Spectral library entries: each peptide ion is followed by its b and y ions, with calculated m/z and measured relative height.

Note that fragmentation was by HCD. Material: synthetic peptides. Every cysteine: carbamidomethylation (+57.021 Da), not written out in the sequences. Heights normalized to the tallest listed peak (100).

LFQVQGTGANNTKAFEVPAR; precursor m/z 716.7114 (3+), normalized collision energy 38
175.119	45	y1
246.156	4	y2
261.160	33	b2
343.209	73	y3
389.218	39	b3
442.277	54	y4
459.264	3	y8²⁺
571.320	27	y5
623.831	9	y11²⁺
687.860	10	y13²⁺
718.388	54	y6
738.384	10	y14²⁺
766.894	14	y15²⁺
789.425	100	y7
880.458	4	y17²⁺
917.520	41	y8
1018.568	23	y9
1132.611	18	y10
1246.654	19	y11
1317.691	5	y12
1374.712	11	y13
1532.782	9	y15

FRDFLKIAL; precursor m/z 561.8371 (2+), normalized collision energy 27
132.102	7	y1
203.139	30	y2
304.177	3	b2
316.223	9	y3
404.229	18	b6²⁺
419.204	5	b3
444.318	6	y4
460.771	100	b7²⁺
496.290	80	b8²⁺
557.402	1	y5
566.272	5	b4
679.356	60	b5
704.471	1	y6
807.451	85	b6
819.497	1	y7
920.535	24	b7
991.572	3	b8

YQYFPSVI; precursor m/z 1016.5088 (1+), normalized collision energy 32
132.102	1	y1
231.170	8	y2
292.129	100	b2
318.202	2	y3
415.255	28	y4
455.193	32	b3
562.324	5	y5
602.261	2	b4

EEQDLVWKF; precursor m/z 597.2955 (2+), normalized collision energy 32
166.086	24	y1
259.092	13	b2
294.181	100	y2
387.151	3	b3
480.261	75	y3
502.178	7	b4
579.329	32	y4
615.262	10	b5
692.413	15	y5
714.330	5	b6
807.440	25	y6
935.499	17	y7
1064.541	2	y8

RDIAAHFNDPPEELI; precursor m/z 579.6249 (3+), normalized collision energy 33
132.102	37	y1
245.186	22	y2
272.135	2	b2
332.680	6	b6²⁺
385.219	2	b3
406.214	4	b7²⁺
456.257	6	b4
463.236	7	b8²⁺
520.749	99	b9²⁺
527.294	14	b5
569.275	73	b10²⁺
617.802	4	b11²⁺
664.353	14	b6
682.323	50	b12²⁺
697.377	2	y6
733.370	4	y13²⁺
746.844	53	b13²⁺
803.386	5	b14²⁺
811.421	6	b7
925.464	9	b8
1040.491	100	b9
1137.544	5	b10

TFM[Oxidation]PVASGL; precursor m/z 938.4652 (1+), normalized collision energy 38
132.102	15	y1
189.123	54	y2
249.123	100	b2
276.155	34	y3
347.193	24	y4
396.159	79	b3
493.212	7	b4
543.314	43	y6
592.280	7	b5

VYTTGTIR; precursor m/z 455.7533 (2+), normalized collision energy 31
175.119	6	y1
263.139	14	b2
288.203	1	y2
364.187	2	b3
389.251	2	y3
446.272	14	y4
547.320	24	y5
648.367	100	y6
811.431	23	y7

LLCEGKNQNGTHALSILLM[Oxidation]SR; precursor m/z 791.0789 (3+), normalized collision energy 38
175.119	90	y1
227.175	100	b2
262.151	42	y2
387.206	59	b3
409.186	20	y3
418.239	12	y7²⁺
522.270	38	y4
578.829	13	y10²⁺
635.354	50	y5
676.822	22	b12²⁺
712.341	14	b13²⁺
748.439	21	y6
835.471	89	y7
928.494	18	y17²⁺
943.467	19	b8
948.555	65	y8
1019.592	49	y9
1073.031	13	y19²⁺
1156.651	20	y10
1215.579	17	b11
1314.720	14	y12

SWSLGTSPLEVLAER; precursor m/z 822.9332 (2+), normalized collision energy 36
175.119	36	y1
274.119	54	b2
361.151	24	b3
375.199	15	y3
488.283	19	y4
587.351	28	y5
716.394	15	y6
829.478	10	y7
926.531	90	y8
1013.563	50	y9
1114.610	33	y10
1171.632	100	y11
1284.716	25	y12
1371.748	37	y13

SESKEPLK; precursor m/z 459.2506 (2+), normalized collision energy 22
147.113	36	y1
217.082	53	b2
304.114	4	b3
351.213	43	y6²⁺
357.250	25	y3
415.735	5	y7²⁺
432.209	4	b4
486.292	6	y4
561.251	15	b5
614.387	5	y5
701.419	100	y6
771.388	25	b7